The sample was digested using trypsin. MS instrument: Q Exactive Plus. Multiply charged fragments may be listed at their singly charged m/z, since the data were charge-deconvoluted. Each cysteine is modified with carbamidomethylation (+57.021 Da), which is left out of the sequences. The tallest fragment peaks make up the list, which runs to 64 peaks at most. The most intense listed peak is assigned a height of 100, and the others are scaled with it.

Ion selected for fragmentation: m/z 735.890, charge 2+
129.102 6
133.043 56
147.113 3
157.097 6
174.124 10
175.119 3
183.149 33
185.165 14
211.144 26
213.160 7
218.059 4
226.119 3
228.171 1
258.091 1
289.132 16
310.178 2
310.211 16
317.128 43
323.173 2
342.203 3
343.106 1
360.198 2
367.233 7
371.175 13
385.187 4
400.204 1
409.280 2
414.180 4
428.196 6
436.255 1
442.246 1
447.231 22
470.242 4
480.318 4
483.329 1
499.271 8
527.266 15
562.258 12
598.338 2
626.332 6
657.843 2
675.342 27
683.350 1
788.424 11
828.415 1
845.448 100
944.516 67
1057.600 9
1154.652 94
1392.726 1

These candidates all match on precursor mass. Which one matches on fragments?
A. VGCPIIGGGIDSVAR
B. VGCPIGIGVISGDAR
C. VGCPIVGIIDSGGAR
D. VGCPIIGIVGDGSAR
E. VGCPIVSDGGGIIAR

Answer: C
Matched b and y ions stand at 9 for A, 9 for B, 17 for C, 10 for D and 11 for E.

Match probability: 99%
Peak labels: 175.119: y1; 360.198: y4; 447.231: y5; 562.258: y6; 675.342: y7; 788.424: y8; 845.448: y9; 944.516: y10; 1057.600: y11; 1154.652: y12; 657.843: y13^2; 157.097: b2; 317.128: b3; 414.180: b4; 527.266: b5; 626.332: b6; 683.350: b7; 828.415: y9-17; 129.102: a2; 289.132: a3; 499.271: a5; 598.338: a6; 183.149: internal PI-28; 185.165: internal IV-28; 211.144: internal PI; 213.160: internal IV; 218.059: internal GC; 258.091: internal CP; 310.211: internal PIV; 342.203: internal IID; 367.233: internal PIVG; 371.175: internal CPI; 428.196: internal GCPI; 470.242: internal CPIV; 480.318: internal PIVGI; 133.043: immonium C(cam)